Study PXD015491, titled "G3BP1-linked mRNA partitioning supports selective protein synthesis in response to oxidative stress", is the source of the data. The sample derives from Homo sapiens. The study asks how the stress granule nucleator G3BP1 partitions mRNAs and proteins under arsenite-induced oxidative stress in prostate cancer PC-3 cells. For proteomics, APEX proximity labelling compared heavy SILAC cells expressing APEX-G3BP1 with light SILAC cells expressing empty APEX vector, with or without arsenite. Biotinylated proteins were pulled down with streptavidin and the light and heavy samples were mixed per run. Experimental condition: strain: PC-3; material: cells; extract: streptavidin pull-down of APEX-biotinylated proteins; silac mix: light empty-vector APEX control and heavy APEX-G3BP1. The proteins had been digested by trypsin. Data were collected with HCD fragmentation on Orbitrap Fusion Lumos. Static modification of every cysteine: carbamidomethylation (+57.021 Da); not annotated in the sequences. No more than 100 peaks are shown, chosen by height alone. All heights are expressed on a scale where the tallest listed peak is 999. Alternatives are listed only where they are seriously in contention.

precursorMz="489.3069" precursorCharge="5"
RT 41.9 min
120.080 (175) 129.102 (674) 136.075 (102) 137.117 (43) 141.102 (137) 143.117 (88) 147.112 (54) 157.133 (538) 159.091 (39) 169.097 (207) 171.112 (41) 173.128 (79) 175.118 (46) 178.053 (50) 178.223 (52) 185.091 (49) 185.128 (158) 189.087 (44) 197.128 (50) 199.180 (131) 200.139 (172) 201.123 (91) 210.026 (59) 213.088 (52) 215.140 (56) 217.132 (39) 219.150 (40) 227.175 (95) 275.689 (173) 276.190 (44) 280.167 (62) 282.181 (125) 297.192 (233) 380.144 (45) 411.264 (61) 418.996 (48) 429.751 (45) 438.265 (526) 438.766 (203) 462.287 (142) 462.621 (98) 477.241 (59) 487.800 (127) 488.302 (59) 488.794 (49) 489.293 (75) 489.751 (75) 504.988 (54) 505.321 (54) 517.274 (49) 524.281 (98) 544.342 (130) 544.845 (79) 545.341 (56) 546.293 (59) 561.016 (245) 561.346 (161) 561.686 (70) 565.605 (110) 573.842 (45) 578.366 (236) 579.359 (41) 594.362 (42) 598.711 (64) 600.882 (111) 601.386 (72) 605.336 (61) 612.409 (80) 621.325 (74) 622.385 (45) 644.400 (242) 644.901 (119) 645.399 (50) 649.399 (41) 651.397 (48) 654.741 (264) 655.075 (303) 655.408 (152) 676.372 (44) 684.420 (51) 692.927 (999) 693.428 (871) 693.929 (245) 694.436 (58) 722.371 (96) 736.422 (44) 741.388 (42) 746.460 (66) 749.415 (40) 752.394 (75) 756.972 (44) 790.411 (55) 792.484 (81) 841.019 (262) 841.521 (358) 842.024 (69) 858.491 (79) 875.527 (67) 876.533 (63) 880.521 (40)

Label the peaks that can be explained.
141.102 -> PA-CO internal; 157.133 -> a2; 169.097 -> PA internal; 173.128 -> SL-CO internal; 175.118 -> y1; 185.091 -> PS internal; 185.128 -> b2; 197.128 -> VP internal; 199.180 -> LL-CO internal; 200.139 -> AK internal; 201.123 -> SL internal; 227.175 -> LL internal; 282.181 -> b3; 297.192 -> PAK internal; 411.264 -> PSLL internal; 429.751 -> y8-NH3(2+); 438.265 -> y8(2+); 438.766 -> y8(2+) M+1; 462.287 -> y13(3+); 462.621 -> y13(3+) M+1; 504.988 -> y14(3+); 505.321 -> y14(3+) M+1; 544.342 -> y10(2+); 544.845 -> y10(2+) M+1; 545.341 -> y10(2+) M+2; 561.016 -> y16(3+); 561.346 -> y16(3+) M+1; 561.686 -> y16(3+) M+2; 578.366 -> b6; 594.362 -> PAKPSL internal; 598.711 -> y17(3+); 600.882 -> y11(2+); 601.386 -> y11(2+) M+1; 622.385 -> y5; 644.400 -> y12(2+); 644.901 -> y12(2+) M+1; 645.399 -> y12(2+) M+2; 649.399 -> b7; 654.741 -> y19(3+); 655.075 -> y19(3+) M+1; 655.408 -> y19(3+) M+2; 684.420 -> y13-NH3(2+); 692.927 -> y13(2+); 693.428 -> y13(2+) M+1; 693.929 -> y13(2+) M+2; 694.436 -> y13(2+) M+3; 756.972 -> y14(2+); 792.484 -> y15(2+); 841.019 -> y16(2+); 841.521 -> b9-H2O; 858.491 -> y8-NH3; 875.527 -> y8; 876.533 -> y8 M+1

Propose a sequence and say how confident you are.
{"ALPAKPALPAKPSLLVPVGPRPPR": "confident"}